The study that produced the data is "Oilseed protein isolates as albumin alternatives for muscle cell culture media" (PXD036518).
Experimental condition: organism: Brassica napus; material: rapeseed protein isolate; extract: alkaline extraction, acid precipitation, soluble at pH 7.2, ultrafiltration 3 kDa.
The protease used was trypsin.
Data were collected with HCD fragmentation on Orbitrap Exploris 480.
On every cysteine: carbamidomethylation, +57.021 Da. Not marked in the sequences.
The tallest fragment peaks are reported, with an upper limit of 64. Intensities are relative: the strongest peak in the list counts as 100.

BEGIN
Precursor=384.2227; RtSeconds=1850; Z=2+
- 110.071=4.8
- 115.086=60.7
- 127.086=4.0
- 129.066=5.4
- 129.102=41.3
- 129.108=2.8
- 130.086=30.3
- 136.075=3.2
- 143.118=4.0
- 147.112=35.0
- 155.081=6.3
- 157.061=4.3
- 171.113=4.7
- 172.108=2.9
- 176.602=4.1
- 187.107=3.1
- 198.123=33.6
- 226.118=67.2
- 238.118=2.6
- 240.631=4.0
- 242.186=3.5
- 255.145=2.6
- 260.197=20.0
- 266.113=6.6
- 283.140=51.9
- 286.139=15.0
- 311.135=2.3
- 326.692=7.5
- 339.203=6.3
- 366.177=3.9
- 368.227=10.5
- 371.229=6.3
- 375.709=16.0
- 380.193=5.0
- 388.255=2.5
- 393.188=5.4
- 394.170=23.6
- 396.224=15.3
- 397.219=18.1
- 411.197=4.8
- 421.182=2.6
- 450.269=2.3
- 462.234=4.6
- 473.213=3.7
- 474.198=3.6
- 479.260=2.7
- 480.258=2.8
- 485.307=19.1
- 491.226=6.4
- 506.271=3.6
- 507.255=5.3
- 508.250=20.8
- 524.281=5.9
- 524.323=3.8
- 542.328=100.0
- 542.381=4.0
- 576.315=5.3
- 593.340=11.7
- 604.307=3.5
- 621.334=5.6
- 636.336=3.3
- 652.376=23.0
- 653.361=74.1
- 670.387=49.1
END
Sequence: PQGPQLK (confidence 99%)
Formula: C34H58N10O10; Error: -3.8 ppm; Share of listed intensity explained: 71%; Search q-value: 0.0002; Neutral mass: 766.431 Da; Residues whose order the peaks leave open: none
Fragment ions: internal GP-28 = 127.086 | y1-18 = 129.102 | y1-17 = 130.086 | y1 = 147.112 | internal GP = 155.081 | a2 = 198.123 | b2 = 226.118 | y2-18 = 242.186 | a3 = 255.145 | y2 = 260.197 | b3-17 = 266.113 | b3 = 283.140 | internal PQL = 339.203 | y3-17 = 371.229 | parent-17^2 = 375.709 | b4 = 380.193 | y3 = 388.255 | internal GPQL = 396.224 | internal QGPQ = 411.197 | a5 = 480.258 | y4 = 485.307 | b5-17 = 491.226 | b5 = 508.250 | y5 = 542.328 | a6 = 593.340 | b6-17 = 604.307 | b6 = 621.334 | y6-17 = 653.361 | y6 = 670.387